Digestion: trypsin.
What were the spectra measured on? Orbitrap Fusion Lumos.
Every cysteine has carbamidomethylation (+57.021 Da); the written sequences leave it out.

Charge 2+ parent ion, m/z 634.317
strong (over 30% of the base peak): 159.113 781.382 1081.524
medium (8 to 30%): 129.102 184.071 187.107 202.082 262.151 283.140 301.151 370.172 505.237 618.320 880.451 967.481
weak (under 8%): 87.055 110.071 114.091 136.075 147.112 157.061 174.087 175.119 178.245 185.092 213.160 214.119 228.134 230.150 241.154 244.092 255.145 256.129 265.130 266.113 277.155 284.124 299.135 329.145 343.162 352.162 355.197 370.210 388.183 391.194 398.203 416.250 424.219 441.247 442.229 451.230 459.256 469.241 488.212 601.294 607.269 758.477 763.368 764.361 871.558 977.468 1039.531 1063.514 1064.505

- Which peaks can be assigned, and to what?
  y1 +R: 175.119
y2 +S: 262.151
y3 +E: 391.194
y4 +N: 505.237
y5 +L: 618.320
y6 +Y: 781.382
y7 +V: 880.451
y8 +S: 967.481
y9 +N: 1081.524
b2 +SV: 187.107
b3 +N: 301.151
b4 +S: 388.183
y4-NH3: 488.212
y5-NH3: 601.294
y6-H2O: 763.368
y6-NH3: 764.361
y9-H2O: 1063.514
y9-NH3: 1064.505
b3-H2O: 283.140
b3-NH3: 284.124
b4-H2O: 370.172
b5-H2O: 469.241
a2: 159.113
int(NS-CO): 174.087
int(NS-H2O): 184.071
int(NS): 202.082
int(VN): 214.119
int(LN): 228.134
int(NE): 244.092
int(YL): 277.155
imm N: 87.055
imm Y: 136.075

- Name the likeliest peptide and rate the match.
  1. SVNSVYLNESR | 0.99

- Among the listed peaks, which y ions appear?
  y1, y2, y3, y4, y5, y6, y7, y8 and y9.

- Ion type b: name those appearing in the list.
  b2, b3 and b4.

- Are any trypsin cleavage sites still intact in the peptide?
  Count: 0.

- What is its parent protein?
  SusC/RagA family protein (CTM46_02920, A0A2D3LIW4), residues 524 to 534; the same sequence is also encoded elsewhere (other genes: 2).